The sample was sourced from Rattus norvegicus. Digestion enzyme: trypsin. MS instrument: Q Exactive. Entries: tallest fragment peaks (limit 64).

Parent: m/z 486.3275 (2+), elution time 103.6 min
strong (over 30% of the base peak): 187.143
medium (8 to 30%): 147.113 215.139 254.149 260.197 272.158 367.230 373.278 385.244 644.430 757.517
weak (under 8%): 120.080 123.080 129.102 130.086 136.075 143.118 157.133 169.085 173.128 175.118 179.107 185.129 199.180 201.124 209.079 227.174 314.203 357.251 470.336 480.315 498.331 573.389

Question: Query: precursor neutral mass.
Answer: Neutral mass = 2 × (m/z − 1.00728) = 970.640 Da.

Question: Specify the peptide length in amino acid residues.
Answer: The peptide has 9 residues.

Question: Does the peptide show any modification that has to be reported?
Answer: Negative.

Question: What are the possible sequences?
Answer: TLLASILLK
Chance of being right: 99%
Alternatives: -

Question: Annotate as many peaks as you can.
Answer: 129.102 = y1-H2O, 130.086 = y1-NH3, 147.113 = y1, 157.133 = int LA-CO, 173.128 = int SI-CO, 185.129 = int LA, 187.143 = a2, 199.180 = int LL-CO, 201.124 = int SI, 215.139 = b2, 227.174 = int LL, 254.149 = int LAS-H2O, 260.197 = y2, 272.158 = int LAS, 314.203 = y6-NH3^2, 373.278 = y3, 385.244 = int LLAS, 573.389 = y5, 644.430 = y6, 757.517 = y7